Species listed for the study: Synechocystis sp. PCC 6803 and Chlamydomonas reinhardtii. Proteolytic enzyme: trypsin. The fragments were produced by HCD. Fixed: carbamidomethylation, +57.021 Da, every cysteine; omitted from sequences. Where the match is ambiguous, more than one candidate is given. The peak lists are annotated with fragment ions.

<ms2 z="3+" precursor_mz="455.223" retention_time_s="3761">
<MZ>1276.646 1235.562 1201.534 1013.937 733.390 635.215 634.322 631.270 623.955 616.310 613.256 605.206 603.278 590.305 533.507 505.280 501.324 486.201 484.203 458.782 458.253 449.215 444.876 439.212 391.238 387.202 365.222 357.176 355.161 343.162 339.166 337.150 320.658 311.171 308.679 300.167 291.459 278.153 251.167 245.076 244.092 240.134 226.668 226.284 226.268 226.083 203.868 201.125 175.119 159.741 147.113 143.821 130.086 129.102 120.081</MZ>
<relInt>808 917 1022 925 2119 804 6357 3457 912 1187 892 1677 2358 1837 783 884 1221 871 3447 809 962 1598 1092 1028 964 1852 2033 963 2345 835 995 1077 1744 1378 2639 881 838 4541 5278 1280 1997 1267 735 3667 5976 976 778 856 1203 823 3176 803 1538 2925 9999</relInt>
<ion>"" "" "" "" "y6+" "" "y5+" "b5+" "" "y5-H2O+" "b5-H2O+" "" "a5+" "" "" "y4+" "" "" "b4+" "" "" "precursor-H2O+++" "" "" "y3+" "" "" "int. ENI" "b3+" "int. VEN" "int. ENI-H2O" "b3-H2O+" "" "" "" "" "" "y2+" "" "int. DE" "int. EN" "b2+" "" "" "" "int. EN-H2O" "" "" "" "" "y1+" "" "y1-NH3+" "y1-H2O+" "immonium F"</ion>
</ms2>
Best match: (pyro)-EKDEFVENIMK
Estimated confidence: favoured, 65%
Measured neutral mass: 1362.647 Da